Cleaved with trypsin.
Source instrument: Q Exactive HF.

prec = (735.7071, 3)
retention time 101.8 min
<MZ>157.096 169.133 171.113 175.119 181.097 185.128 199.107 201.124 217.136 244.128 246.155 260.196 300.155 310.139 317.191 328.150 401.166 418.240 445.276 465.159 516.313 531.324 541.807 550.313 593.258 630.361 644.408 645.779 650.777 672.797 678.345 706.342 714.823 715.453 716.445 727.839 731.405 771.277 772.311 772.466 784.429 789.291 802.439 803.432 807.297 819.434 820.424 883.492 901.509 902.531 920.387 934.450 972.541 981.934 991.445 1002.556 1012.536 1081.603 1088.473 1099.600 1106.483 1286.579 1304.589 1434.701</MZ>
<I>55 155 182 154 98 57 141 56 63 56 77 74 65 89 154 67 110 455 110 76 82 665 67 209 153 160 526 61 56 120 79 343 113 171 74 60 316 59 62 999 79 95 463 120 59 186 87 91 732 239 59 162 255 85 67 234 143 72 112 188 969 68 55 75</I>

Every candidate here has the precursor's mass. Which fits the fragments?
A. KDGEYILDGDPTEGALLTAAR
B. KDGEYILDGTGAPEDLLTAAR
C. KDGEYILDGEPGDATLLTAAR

(A)
b and y ions with a match: 19 for A, 11 for B and 11 for C.

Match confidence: 99%
Ion assignments:
- 171.113: int PT-CO
- 175.119: y1
- 181.097: int PT-H2O
- 185.128: int AL
- 199.107: int PT
- 244.128: b2
- 246.155: y2
- 310.139: int PTE-H2O
- 317.191: y3
- 328.150: int PTE
- 401.166: int LDGD
- 418.240: y4
- 465.159: int DGEY
- 531.324: y5
- 550.313: y11^2
- 593.258: b5
- 644.408: y6
- 678.345: a6
- 706.342: b6
- 715.453: y7
- 772.466: y8
- 819.434: b7
- 883.492: y9-H2O
- 901.509: y9
- 934.450: b8
- 1002.556: y10
- 1081.603: y11-H2O
- 1088.473: b10-H2O
- 1099.600: y11
- 1106.483: b10
- 1286.579: b12-H2O
- 1304.589: b12